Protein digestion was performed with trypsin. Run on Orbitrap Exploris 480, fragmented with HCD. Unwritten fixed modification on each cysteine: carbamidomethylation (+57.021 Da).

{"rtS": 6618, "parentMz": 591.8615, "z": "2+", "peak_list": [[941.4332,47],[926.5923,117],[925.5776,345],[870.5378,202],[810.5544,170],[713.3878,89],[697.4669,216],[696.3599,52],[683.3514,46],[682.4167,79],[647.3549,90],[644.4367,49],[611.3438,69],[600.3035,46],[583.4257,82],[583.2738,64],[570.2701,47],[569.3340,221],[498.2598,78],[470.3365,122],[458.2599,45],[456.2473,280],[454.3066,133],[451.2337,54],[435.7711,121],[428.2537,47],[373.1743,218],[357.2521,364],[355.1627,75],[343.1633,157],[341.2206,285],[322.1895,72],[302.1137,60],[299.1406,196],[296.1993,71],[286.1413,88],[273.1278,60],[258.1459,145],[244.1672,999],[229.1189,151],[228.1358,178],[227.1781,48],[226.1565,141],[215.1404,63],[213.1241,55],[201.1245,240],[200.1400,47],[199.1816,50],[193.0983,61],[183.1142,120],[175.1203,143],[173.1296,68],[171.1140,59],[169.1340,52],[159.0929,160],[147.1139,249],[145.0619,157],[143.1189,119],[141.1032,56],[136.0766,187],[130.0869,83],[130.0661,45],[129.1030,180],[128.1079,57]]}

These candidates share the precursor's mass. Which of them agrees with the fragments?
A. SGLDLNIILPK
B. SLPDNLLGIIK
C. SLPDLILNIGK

Option: A; peptide: SGLDLNIILPK. Counting the matched b and y ions gives 13 for A, 2 for B and 2 for C.

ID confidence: 99%
Ions assigned: y(1) at 147.1139 | y(2) at 244.1672 | y(3) at 357.2521 | y(4) at 470.3365 | y(5) at 583.4257 | y(6) at 697.4669 | y(7) at 810.5544 | y(8) at 925.5776 | b(2) at 145.0619 | b(3) at 258.1459 | b(4) at 373.1743 | b(6) at 600.3035 | b(7) at 713.3878 | y(1)-H2O at 129.1030 | y(1)-NH3 at 130.0869 | y(2)-H2O at 226.1565 | b(4)-H2O at 355.1627 | b(6)-NH3 at 583.2738 | b(7)-NH3 at 696.3599 | int GL-CO at 143.1189 | int GL at 171.1140 | int II-CO at 199.1816 | int LN-CO at 200.1400 | int LD-CO at 201.1245 | int II at 227.1781 | int LN at 228.1358 | int LD at 229.1189 | int GLD at 286.1413 | int LNI at 341.2206 | int DLN at 343.1633 | int LNII at 454.3066 | int LDLN at 456.2473